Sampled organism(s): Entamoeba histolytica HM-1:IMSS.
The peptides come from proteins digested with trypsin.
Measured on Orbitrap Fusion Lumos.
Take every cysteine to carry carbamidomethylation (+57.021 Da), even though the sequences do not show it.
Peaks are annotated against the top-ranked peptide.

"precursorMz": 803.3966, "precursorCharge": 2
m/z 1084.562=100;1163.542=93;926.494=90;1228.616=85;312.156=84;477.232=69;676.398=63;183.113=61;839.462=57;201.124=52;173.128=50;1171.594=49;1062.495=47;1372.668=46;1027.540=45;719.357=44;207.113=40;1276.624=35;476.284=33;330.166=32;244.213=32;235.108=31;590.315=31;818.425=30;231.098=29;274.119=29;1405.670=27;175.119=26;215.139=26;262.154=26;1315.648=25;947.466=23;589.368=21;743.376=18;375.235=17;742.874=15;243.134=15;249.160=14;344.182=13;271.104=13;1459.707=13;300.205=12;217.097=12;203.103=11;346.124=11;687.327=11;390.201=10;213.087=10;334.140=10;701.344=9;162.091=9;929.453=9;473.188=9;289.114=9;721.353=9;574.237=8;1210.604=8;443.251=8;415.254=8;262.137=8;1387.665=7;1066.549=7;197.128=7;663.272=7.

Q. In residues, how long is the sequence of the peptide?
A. The peptide is 14 residues long.

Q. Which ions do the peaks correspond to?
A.
173.128 a(2)
183.113 b(2)-H2O
201.124 b(2)
262.137 y(2)
312.156 b(3)-H2O
330.166 b(3)
344.182 internal TEL
346.124 internal TDE
390.201 y(3)
415.254 a(4)
443.251 b(4)
473.188 internal DEVE
477.232 y(4)
590.315 y(5)
701.344 y(6)-H2O
719.357 y(6)
818.425 y(7)
929.453 y(8)-H2O
947.466 y(8)
1062.495 y(9)
1163.542 y(10)
1276.624 y(11)
1387.665 y(12)-H2O
1405.670 y(12)

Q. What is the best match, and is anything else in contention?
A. VTELTDEVEISQDK (almost certain)

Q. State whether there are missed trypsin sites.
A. None.

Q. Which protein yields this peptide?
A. Myosin heavy chain (EHI_140720, C4M3P4), residues 1088 to 1101.

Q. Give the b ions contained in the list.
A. b2, b3 and b4.

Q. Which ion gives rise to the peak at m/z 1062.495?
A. Ion: y(9). m/z: 1062.495. Corresponds to the last 9 residues (DEVEISQDK), charge 1+.